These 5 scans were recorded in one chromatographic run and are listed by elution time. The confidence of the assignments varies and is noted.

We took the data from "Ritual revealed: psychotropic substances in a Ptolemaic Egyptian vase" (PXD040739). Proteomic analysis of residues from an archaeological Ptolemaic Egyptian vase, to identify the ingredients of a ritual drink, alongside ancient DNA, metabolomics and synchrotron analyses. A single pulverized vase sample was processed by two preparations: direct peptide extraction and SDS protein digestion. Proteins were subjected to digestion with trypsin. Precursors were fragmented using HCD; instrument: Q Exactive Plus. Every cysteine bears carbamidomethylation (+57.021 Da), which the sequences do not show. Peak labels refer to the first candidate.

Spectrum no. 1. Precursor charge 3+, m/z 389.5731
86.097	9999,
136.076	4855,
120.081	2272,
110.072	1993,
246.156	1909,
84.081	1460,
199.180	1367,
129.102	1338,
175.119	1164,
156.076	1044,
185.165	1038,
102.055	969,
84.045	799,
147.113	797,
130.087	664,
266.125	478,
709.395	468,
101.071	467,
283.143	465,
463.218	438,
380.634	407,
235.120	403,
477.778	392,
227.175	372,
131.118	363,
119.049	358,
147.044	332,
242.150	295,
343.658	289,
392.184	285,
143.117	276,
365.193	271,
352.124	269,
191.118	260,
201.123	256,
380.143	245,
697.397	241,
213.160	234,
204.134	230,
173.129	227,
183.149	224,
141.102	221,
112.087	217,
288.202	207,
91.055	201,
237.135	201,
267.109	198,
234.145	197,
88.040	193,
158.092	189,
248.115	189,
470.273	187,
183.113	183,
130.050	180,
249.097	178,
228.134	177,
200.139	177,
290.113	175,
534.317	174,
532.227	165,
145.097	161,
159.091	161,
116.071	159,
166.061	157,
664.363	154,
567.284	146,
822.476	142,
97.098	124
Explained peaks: none
ID: not identified

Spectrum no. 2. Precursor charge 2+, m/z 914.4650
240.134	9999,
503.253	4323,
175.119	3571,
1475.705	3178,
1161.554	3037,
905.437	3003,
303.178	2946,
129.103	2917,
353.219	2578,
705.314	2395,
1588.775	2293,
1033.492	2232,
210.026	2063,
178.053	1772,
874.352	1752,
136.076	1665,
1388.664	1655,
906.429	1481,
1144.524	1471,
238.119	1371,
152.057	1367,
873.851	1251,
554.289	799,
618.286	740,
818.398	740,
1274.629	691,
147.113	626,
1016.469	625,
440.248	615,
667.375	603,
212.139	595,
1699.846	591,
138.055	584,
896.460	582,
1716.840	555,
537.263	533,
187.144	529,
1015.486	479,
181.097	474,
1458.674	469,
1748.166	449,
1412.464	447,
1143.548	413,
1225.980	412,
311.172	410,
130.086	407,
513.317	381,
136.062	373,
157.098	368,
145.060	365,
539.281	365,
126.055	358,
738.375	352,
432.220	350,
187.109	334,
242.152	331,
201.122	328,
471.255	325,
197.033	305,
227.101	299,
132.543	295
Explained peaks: y1 (175.119); int IS (201.122); a2 (212.139); b2 (240.134); int LQ (242.152); y2 (303.178); b3 (353.219); y3 (432.220); b4 (440.248); y4 (503.253); b5-NH3 (537.263); b5 (554.289); y5 (618.286); b6 (667.375); y6 (705.314); y7 (818.398); y8 (905.437); y9-H2O (1015.486); y9-NH3 (1016.469); y9 (1033.492); y10-H2O (1143.548); y10-NH3 (1144.524); y10 (1161.554); y11 (1274.629); y12 (1388.664); y13-NH3 (1458.674); y13 (1475.705); y14 (1588.775); y15 (1699.846)
ID: KQ(-nh3)ISNLQQSISDAEQR 0.40; alternatively other 0.60

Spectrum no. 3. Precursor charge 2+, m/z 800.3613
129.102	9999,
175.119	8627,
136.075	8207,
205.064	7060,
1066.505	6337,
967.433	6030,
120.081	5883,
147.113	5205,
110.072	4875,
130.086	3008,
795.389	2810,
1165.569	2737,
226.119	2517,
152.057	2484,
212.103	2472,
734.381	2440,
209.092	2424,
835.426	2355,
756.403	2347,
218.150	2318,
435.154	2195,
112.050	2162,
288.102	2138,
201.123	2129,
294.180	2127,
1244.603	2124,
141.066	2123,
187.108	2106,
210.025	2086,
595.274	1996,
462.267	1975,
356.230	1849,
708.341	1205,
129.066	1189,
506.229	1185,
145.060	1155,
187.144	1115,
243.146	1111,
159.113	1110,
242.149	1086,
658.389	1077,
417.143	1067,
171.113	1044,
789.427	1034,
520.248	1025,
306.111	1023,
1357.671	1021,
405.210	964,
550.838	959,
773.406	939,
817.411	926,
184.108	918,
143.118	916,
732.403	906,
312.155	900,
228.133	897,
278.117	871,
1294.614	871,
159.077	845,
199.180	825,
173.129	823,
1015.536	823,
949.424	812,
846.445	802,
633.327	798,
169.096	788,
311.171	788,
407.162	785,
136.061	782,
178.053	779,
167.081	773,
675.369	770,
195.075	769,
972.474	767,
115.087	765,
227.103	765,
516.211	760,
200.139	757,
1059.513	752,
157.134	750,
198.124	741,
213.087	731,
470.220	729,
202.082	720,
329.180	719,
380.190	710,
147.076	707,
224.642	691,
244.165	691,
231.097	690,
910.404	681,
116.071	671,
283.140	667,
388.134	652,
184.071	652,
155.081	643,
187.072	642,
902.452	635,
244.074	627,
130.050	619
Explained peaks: F immonium (120.081); y1-H2O (129.102); y1-NH3 (130.086); b2-CH4SO (141.066); y1 (147.113); b2 (205.064); a3 (278.117); b3-H2O (288.102); y2 (294.180); b3 (306.111); y3-H2O (405.210); a4 (407.162); b4-H2O (417.143); b4 (435.154); b5-H2O (516.211); y5 (595.274); y7 (795.389); y9-H2O (949.424); y9 (967.433)
ID: M(ox)GTEVPGDSLGDEFK at M+2 0.98
Modifications: oxidation on M1
Calculated monoisotopic mass: 1596.6978 Da
Backbone bonds with an ion: 8 of 14
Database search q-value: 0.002

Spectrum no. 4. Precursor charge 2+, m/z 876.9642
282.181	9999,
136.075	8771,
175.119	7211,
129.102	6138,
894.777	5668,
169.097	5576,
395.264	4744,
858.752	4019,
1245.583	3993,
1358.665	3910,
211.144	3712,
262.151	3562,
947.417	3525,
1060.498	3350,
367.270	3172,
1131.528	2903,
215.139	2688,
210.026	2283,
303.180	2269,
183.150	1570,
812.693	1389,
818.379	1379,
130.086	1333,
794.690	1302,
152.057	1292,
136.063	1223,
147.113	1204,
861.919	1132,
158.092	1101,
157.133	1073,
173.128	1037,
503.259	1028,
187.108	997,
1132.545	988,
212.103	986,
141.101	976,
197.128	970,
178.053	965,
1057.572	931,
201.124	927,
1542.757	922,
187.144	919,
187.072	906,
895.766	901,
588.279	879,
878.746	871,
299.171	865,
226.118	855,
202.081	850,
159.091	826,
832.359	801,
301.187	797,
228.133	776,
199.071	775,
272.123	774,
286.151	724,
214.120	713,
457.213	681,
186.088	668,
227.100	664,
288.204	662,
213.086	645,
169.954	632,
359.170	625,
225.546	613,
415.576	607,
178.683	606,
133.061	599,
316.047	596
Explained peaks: y1-H2O (129.102); y1-NH3 (130.086); y1 (147.113); a2 (183.150); b2 (211.144); b3 (282.181); int LNA (299.171); a4 (367.270); b4 (395.264); y7 (818.379); y8 (947.417); y9 (1060.498); y10 (1131.528); y11 (1245.583); y12 (1358.665); y14 (1542.757)
ID: LPAILNAIET(fo)ENNGQK 0.50; alternatively other 0.50

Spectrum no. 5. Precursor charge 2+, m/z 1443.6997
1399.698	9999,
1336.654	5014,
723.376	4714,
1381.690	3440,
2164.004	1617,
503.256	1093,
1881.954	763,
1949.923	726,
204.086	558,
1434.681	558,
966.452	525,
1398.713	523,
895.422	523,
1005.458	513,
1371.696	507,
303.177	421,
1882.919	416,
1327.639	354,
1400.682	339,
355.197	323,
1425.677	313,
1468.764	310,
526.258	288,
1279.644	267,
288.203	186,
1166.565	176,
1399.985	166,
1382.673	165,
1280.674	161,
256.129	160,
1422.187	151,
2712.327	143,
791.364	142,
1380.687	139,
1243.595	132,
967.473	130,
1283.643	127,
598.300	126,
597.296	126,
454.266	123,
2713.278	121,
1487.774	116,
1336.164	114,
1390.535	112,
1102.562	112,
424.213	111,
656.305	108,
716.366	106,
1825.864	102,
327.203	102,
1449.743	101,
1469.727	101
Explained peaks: int PSA (256.129); y2 (288.203); int PSAV (355.197); int PSAVV (454.266); b6 (656.305); y14-H2O 2+ (716.366); y6 (723.376); y8 (895.422); y9 (966.452); b9 (1005.458); y11 (1166.565); y26 2+ (1243.595); y12 (1279.644); y27-H2O 2+ (1327.639); y27 2+ (1336.654); prec-H2O 2+ (1434.681); y14 (1449.743); y20 (1881.954); b23 (2164.004); b28 (2712.327)
ID: VDWPSAVVEGGSSGSGLLTVAGDGSYQLR with a sodium ion in place of a proton (+21.982 Da); the site is not settled 0.40; alternatively other 0.60